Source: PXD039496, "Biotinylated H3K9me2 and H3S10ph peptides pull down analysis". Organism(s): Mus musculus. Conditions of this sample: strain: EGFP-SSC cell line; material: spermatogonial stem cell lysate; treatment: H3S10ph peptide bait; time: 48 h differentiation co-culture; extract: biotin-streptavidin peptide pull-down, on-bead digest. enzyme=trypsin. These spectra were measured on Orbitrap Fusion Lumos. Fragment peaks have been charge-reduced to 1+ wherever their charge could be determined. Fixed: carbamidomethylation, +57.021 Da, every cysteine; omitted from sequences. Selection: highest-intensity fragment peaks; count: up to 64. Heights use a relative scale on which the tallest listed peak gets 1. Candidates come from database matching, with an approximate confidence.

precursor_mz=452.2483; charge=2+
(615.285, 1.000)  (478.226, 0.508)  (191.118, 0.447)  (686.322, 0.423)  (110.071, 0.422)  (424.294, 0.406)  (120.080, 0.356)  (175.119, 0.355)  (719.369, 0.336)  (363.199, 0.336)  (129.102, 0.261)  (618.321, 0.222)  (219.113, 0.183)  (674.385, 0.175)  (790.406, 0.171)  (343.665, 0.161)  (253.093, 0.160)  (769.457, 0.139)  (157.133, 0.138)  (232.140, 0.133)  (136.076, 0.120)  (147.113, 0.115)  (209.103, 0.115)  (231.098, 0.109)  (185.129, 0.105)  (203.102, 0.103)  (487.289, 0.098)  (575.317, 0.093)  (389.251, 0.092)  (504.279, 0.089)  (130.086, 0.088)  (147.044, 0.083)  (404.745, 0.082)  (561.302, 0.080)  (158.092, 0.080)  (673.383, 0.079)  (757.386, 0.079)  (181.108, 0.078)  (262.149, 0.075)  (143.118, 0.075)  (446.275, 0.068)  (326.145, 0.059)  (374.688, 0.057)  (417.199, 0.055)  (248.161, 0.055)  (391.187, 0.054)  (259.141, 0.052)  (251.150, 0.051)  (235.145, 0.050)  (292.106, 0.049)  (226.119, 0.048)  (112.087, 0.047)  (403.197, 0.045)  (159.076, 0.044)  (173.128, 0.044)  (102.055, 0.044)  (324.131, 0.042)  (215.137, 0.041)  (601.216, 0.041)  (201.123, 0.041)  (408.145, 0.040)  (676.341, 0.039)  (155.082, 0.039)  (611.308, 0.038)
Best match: LATGGDITR (firm)
Modified residues: none; Molecular formula: C37H66N12O14; Calculated mass: 902.4821 Da; Share of listed intensity explained: 19%; Bonds covered: 7 of 8; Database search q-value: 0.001; Observed mass: 902.482 Da
Annotation:
112.087,imm(R-NH3)
157.133,a2+
158.092,y1-NH3+
175.119,y1+
185.129,b2+
259.141,y2-NH3+
389.251,y3+
504.279,y4+
561.302,y5+
618.321,y6+
719.369,y7+
790.406,y8+